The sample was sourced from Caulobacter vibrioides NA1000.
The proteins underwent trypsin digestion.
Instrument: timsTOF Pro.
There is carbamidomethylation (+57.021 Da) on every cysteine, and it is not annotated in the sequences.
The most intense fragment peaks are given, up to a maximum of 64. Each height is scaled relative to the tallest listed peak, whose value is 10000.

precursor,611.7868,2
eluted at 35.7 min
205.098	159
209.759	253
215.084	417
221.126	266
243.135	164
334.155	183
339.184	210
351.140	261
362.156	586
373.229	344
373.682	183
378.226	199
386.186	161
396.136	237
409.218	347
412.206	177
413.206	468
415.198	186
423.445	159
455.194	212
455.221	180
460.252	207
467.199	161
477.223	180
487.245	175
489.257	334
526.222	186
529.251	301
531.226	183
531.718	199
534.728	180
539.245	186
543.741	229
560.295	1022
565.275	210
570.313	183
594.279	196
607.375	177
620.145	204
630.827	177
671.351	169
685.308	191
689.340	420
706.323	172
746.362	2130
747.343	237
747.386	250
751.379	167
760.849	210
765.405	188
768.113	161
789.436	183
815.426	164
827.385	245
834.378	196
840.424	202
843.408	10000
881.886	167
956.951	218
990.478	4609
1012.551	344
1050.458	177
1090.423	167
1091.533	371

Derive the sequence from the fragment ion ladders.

With m/z 611.7868 and charge 2+, the precursor has a neutral mass of 1221.559 Da.

y-ion series, C-terminus onward, starting at 19.018 (water plus a proton):
y ion 489.257: +470.239 = a gap (residues unknown)
y ion 560.295: +71.038 = A
y ion 689.340: +129.045 = E
y ion 746.362: +57.022 = G
y ion 843.408: +97.046 = P
y ion 990.478: +147.070 = F
y ion 1091.533: +101.055 = T
Last y ion to whole peptide (MH+): 131.03 = M

Combined: MTFPGEA[470.239 Da]. These steps give only the mass of each gap.

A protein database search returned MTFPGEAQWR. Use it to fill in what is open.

QWR accounts for the 470.239 gap (calc. 470.239).
Whole peptide: calculated 1221.560 Da, measured 1221.559.

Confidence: 99%
Identified fragments: 205.098 (a2), 215.084 (b2-H2O), 362.156 (b3-H2O), 373.682 (y6^2), 386.186 (int. AQW), 413.206 (y7-H2O^2), 477.223 (b4), 489.257 (y3), 560.295 (y4), 689.340 (y5), 746.362 (y6), 843.408 (y7), 990.478 (y8), 1091.533 (y9)